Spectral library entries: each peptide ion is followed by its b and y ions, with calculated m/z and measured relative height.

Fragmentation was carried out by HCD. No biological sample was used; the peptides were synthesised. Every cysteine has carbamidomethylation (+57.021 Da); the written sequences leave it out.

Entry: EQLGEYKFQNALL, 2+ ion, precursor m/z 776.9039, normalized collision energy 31
(132.102, 6%) y1
(245.186, 36%) y2
(258.108, 100%) b2
(371.193, 18%) b3
(557.257, 9%) b5
(654.815, 15%) b11(2+)
(720.320, 8%) b6
(833.488, 8%) y7
(848.415, 10%) b7
(996.551, 19%) y8
(1182.615, 22%) y10
(1295.699, 18%) y11
(1308.622, 9%) b11

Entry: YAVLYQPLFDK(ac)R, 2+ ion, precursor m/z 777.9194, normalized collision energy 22
(175.119, 2%) y1
(235.108, 15%) b2
(334.176, 32%) b3
(345.224, 6%) y2
(447.260, 22%) b4
(460.251, 6%) y3
(473.261, 2%) y7(2+)
(554.793, 3%) y8(2+)
(607.320, 6%) y4
(610.324, 20%) b5
(611.335, 10%) y9(2+)
(660.869, 15%) y10(2+)
(720.404, 3%) y5
(738.382, 33%) b6
(817.457, 100%) y6
(945.515, 41%) y7
(948.519, 2%) b8
(1095.587, 2%) b9
(1108.579, 45%) y8
(1210.614, 2%) b10
(1221.663, 18%) y9
(1320.731, 3%) y10

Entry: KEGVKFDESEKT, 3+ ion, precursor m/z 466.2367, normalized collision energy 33
(120.066, 100%) y1
(248.160, 22%) y2
(258.145, 12%) b2
(402.716, 9%) b7(2+)
(414.235, 12%) b4
(464.235, 12%) y4
(467.237, 22%) b8(2+)
(492.238, 6%) y8(2+)
(542.330, 12%) b5
(570.283, 12%) y10(2+)
(575.275, 16%) b10(2+)
(593.278, 9%) y5
(634.804, 16%) y11(2+)
(639.322, 9%) b11(2+)
(708.305, 12%) y6
(804.425, 3%) b7
(855.373, 6%) y7

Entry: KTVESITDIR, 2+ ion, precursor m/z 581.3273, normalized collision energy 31
(175.119, 59%) y1
(230.150, 43%) b2
(288.203, 100%) y2
(309.184, 7%) y5(2+)
(329.218, 16%) b3
(329.692, 33%) b6(2+)
(352.701, 4%) y6(2+)
(403.230, 22%) y3
(417.222, 10%) y7(2+)
(458.261, 6%) b4
(466.756, 4%) y8(2+)
(504.278, 39%) y4
(517.280, 20%) y9(2+)
(545.293, 1%) b5
(617.362, 38%) y5
(658.377, 6%) b6
(704.394, 22%) y6
(759.425, 12%) b7
(833.436, 23%) y7
(874.452, 32%) b8
(932.505, 33%) y8
(987.536, 6%) b9
(1033.552, 36%) y9

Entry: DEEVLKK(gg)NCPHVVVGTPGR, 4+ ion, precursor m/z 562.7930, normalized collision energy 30
(165.100, 17%) y3(2+)
(175.119, 16%) y1
(232.140, 8%) y2
(245.077, 6%) b2
(329.193, 68%) y3
(343.203, 7%) y7(2+)
(374.119, 10%) b3
(430.241, 14%) y4
(461.267, 15%) y9(2+)
(478.756, 8%) b7(2+)
(487.262, 100%) y5
(488.902, 19%) b11(3+)
(509.793, 41%) y10(2+)
(512.268, 9%) y13(3+)
(521.924, 11%) b12(3+)
(586.331, 81%) y6
(589.809, 20%) y11(2+)
(646.830, 76%) y12(2+)
(685.399, 81%) y7
(714.367, 43%) b6
(732.849, 32%) b11(2+)
(767.899, 61%) y13(2+)
(782.383, 23%) b12(2+)
(784.468, 24%) y8
(831.917, 23%) b13(2+)
(881.451, 12%) b14(2+)
(909.962, 12%) b15(2+)
(1018.579, 18%) y10

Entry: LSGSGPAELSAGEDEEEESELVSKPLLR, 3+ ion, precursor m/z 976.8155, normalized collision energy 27
(175.119, 10%) y1
(201.123, 12%) b2
(258.145, 3%) b3
(288.203, 1%) y2
(345.177, 9%) b4
(402.198, 10%) b5
(406.771, 3%) y7(2+)
(463.313, 7%) y8(2+)
(498.340, 51%) y4
(527.835, 1%) y9(2+)
(570.288, 9%) b7
(571.351, 6%) y10(2+)
(626.435, 12%) y5
(635.872, 4%) y11(2+)
(699.331, 25%) b8
(713.467, 45%) y6
(764.914, 4%) y13(2+)
(812.415, 13%) b9
(812.535, 19%) y7
(829.436, 7%) y14(2+)
(886.949, 10%) y15(2+)
(899.447, 6%) b10
(925.619, 12%) y8
(951.471, 7%) y16(2+)
(970.484, 6%) b11
(979.981, 58%) y17(2+)
(1015.500, 42%) y18(2+)
(1054.662, 6%) y9
(1059.016, 100%) y19(2+)
(1115.558, 67%) y20(2+)
(1141.694, 9%) y10
(1180.079, 27%) y21(2+)
(1215.598, 7%) y22(2+)
(1264.124, 31%) y23(2+)
(1270.737, 4%) y11
(1292.635, 19%) y24(2+)
(1364.662, 6%) y26(2+)
(1399.779, 3%) y12
(1408.178, 1%) y27(2+)

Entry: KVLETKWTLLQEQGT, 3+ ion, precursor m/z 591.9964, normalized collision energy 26
(120.066, 86%) y1
(177.087, 68%) y2
(228.171, 18%) b2
(305.146, 14%) y3
(341.255, 18%) b3
(434.188, 5%) y4
(443.263, 9%) b7(2+)
(470.297, 23%) b4
(493.787, 14%) b8(2+)
(550.329, 32%) b9(2+)
(571.345, 27%) b5
(606.871, 50%) b10(2+)
(670.900, 64%) b11(2+)
(699.440, 14%) b6
(735.422, 86%) b12(2+)
(799.451, 100%) b13(2+)
(827.962, 45%) b14(2+)
(986.567, 9%) b8
(1212.735, 14%) b10

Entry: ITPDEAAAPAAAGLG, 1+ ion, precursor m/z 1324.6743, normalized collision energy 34
(189.123, 4%) y2
(215.139, 7%) b2
(246.145, 4%) y3
(312.192, 3%) b3
(317.182, 6%) y4
(388.219, 10%) y5
(427.219, 1%) b4
(459.256, 3%) y6
(556.309, 100%) y7
(627.346, 13%) y8
(698.336, 13%) b7
(769.373, 14%) b8
(866.425, 2%) b9
(937.463, 3%) b10
(1008.500, 2%) b11
(1136.558, 1%) b13

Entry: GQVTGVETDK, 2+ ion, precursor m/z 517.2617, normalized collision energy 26
(147.113, 4%) y1
(186.087, 81%) b2
(262.140, 6%) y2
(285.156, 20%) b3
(363.187, 6%) y3
(375.187, 1%) y7(2+)
(386.203, 8%) b4
(424.722, 5%) y8(2+)
(492.230, 9%) y4
(591.298, 5%) y5
(648.320, 37%) y6
(749.368, 100%) y7
(848.436, 83%) y8

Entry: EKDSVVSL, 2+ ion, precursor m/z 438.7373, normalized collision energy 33
(132.102, 60%) y1
(219.134, 100%) y2
(258.145, 8%) b2
(318.202, 2%) y3
(373.172, 6%) b3
(460.204, 5%) b4
(559.272, 12%) b5
(658.341, 5%) b6
(745.373, 2%) b7

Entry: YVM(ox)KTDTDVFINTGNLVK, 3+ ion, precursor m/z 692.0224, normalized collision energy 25
(485.713, 27%) b8(2+)
(503.290, 9%) y9(2+)
(530.330, 18%) y5
(535.247, 36%) b9(2+)
(608.781, 36%) b10(2+)
(631.377, 27%) y6
(665.323, 9%) b11(2+)
(745.420, 100%) y7
(858.504, 45%) y8
(906.464, 9%) y16(2+)
(970.419, 36%) b8
(1005.573, 36%) y9
(1069.487, 45%) b9
(1216.555, 36%) b10